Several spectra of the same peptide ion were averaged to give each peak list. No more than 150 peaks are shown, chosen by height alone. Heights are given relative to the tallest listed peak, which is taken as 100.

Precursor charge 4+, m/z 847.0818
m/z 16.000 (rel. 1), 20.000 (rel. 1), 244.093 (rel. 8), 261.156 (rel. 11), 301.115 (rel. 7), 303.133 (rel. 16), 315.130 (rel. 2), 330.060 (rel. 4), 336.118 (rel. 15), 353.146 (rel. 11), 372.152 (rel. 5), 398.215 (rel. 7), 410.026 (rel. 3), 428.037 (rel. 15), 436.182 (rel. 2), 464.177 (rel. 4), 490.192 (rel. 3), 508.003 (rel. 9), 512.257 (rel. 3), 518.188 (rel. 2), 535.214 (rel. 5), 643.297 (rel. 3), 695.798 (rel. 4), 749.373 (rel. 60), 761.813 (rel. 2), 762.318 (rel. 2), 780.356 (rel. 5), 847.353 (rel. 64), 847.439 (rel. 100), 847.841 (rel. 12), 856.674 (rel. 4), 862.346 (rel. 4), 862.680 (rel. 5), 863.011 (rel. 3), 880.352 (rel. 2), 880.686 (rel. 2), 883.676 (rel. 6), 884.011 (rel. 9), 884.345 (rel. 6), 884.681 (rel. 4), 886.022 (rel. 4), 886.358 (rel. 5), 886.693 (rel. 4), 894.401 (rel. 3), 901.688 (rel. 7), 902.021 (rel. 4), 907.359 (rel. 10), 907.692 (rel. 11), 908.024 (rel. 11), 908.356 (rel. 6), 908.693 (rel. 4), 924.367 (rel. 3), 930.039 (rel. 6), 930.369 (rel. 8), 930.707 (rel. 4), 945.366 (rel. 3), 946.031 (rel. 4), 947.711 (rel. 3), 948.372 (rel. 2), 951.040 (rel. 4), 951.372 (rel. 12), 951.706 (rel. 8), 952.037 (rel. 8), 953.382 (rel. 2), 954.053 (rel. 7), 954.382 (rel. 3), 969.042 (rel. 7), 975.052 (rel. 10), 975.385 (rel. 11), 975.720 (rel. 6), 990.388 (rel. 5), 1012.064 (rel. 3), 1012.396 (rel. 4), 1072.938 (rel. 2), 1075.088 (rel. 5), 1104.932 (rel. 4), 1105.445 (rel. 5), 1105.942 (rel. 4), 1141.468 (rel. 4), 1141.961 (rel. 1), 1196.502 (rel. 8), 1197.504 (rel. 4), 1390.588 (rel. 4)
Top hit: YGDQAMAGMDHSQM[Oxidation]MGHMGHGNMNHMNHGGK (confidence 0.30); YGDQAMAGMDHSQMM[Oxidation]GHMGHGNMNHMNHGGK (confidence 0.30); YGDQAMAGMDHSQMMGHM[Oxidation]GHGNMNHMNHGGK (confidence 0.20); YGDQAMAGM[Oxidation]DHSQMMGHMGHGNMNHMNHGGK (confidence 0.05)
Localization is not certain.
Source protein: Multicopper oxidase CueO (cueO, P36649)
Residues: 371-401
Protein's organism: Escherichia coli
Ions assigned for the first candidate:
- y3, 261.156
- internal GDQ, 301.115
- internal DQA, 315.130
- b3, 336.118
- internal GDQA, 372.152
- y4, 398.215
- a4, 436.182
- b4, 464.177
- y5, 512.257
- b5-NH3, 518.188
- b5, 535.214
- y6, 643.297
- y13²⁺, 695.798
- y7, 780.356
- y24³⁺, 883.676
- y24³⁺ isotope, 884.011
- y24³⁺ 2nd isotope, 884.345
- y24³⁺ 3rd isotope, 884.681
- y8, 894.401
- y25³⁺, 907.359
- y25³⁺ isotope, 907.692
- y25³⁺ 2nd isotope, 908.024
- y25³⁺ 3rd isotope, 908.356
- y26³⁺, 951.040
- y26³⁺ isotope, 951.372
- y26³⁺ 2nd isotope, 951.706
- y26³⁺ 3rd isotope, 952.037
- y20-CH4SO²⁺, 1072.938
- y20²⁺, 1104.932
- y20²⁺ isotope, 1105.445
- y20²⁺ 2nd isotope, 1105.942
- y11, 1196.502
- y11 isotope, 1197.504
- y13, 1390.588

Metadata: The biological material was derived from Escherichia coli. The spectra were recorded with HCD fragmentation.